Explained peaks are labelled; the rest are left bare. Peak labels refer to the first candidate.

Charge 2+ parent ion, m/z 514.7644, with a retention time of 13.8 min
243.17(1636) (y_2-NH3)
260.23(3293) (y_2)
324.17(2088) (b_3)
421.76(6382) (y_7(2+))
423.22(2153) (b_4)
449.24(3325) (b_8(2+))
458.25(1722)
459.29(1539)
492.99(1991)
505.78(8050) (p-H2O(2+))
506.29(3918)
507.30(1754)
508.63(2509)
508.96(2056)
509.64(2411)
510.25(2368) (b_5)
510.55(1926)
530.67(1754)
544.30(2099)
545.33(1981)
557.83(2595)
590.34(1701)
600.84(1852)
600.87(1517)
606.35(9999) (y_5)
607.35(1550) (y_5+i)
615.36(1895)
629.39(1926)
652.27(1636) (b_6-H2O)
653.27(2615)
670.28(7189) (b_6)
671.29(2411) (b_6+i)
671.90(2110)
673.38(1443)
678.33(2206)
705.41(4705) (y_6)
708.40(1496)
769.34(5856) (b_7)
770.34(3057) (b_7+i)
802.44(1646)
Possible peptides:
* EGHVSC[Carbamidomethyl]VKL | 99%
Modifications: carbamidomethylation on C6; Error: +2.1 ppm; Bonds covered: 7 of 8; Protein's organism: Homo sapiens; Neutral mass: 1027.514 Da; Residues the ladder does not order: E1-G2

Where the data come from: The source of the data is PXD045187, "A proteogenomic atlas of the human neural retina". Taxonomy: Homo sapiens. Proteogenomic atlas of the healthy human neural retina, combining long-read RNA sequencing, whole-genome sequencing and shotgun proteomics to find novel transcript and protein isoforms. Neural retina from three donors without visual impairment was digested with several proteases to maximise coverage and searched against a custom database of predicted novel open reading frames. Recorded for this sample: material: neural retina; clinical group: healthy (no visual impairment). enzyme=chymotrypsin. Instrument used: timsTOF Pro 2. Fragment masses are of low resolution, good to about 0.5 m/z.